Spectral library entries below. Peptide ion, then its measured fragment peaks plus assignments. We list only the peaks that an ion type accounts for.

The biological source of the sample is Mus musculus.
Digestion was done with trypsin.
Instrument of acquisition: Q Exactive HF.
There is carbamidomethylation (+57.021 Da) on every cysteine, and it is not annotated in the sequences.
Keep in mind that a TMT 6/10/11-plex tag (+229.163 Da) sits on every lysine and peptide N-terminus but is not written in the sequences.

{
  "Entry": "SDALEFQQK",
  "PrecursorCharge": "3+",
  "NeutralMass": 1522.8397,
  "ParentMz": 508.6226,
  "masses": [101.072, 102.056, 120.081, 230.171, 276.135, 317.203, 376.276, 432.230, 475.273, 486.326, 487.308, 503.267, 504.335, 588.357, 615.367, 616.352, 632.396, 717.400, 745.395, 779.463],
  "heights": [8, 13, 100, 63, 3, 5, 61, 51, 9, 3, 15, 62, 27, 13, 18, 40, 7, 13, 36, 3],
  "ion": ["imm. Q", "imm. E", "imm. F", "whole tag", "internal-FQ", "b1", "y1", "b2", "a3", "y2-18", "y2-17", "b3", "y2", "a4", "y3-17", "b4", "y3", "a5", "b5", "y4"]
}
How sure: 0.99